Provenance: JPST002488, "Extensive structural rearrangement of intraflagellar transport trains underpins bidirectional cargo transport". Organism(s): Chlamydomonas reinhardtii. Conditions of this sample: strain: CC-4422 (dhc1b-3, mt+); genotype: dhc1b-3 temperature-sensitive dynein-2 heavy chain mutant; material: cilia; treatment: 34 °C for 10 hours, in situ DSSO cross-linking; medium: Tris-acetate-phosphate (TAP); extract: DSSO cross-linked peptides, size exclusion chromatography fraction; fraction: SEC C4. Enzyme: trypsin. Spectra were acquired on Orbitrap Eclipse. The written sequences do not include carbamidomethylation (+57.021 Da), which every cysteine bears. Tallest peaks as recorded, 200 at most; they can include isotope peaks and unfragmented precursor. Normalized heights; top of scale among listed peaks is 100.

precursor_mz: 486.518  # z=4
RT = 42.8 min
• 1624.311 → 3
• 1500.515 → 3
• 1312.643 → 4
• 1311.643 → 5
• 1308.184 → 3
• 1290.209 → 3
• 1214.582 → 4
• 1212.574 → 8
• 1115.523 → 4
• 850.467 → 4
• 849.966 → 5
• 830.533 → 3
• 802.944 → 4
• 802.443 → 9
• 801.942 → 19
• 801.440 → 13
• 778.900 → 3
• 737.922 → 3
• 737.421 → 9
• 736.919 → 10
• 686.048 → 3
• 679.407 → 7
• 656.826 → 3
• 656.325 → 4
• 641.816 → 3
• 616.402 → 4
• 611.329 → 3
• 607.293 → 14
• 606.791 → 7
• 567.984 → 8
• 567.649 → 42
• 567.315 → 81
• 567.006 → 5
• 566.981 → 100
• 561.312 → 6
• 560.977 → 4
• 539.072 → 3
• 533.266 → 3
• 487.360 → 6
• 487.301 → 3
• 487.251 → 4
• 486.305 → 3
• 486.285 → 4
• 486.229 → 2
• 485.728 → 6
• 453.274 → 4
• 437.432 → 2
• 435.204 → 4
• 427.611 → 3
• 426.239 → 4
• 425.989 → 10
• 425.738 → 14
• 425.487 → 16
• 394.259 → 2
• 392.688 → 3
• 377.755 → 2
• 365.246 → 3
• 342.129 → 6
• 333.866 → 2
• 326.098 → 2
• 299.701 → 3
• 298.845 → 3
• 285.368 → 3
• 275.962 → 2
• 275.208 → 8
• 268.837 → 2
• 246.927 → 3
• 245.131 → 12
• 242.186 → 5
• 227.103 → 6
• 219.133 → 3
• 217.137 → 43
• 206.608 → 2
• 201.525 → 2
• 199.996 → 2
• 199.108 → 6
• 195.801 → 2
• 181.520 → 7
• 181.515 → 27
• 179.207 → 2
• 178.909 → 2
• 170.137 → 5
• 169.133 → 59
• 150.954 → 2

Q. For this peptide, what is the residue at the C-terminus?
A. Lysine (K).

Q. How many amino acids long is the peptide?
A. It has 16 residues.

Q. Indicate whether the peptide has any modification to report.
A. No, none.

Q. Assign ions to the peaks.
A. 199.108 [int. PE-CO], 217.137 [a2], 227.103 [int. PE], 242.186 [int. LK], 245.131 [b2], 275.208 [y2], 299.701 [y5-H2O(2+)], 342.129 [int. PED], 365.246 [y6(2+)], 425.487 [y14(4+)], 425.738 [y14(4+) iso1], 425.989 [y14(4+) iso2], 426.239 [y14(4+) iso3], 453.274 [y11(3+)], 566.981 [y14(3+)], 567.315 [y14(3+) iso1], 567.649 [y14(3+) iso2], 567.984 [y14(3+) iso3], 616.402 [y5], 679.407 [y11(2+)], 736.919 [y12(2+)], 737.421 [y12(2+) iso1], 737.922 [y12(2+) iso2], 801.440 [y13(2+)], 801.942 [y13(2+) iso1], 802.443 [y13(2+) iso2], 802.944 [y13(2+) iso3], 830.533 [y7], 849.966 [y14(2+)], 850.467 [y14(2+) iso1], 1214.582 [b10]

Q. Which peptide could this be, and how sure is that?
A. LMPEDERLETLEVLKK, probability 99%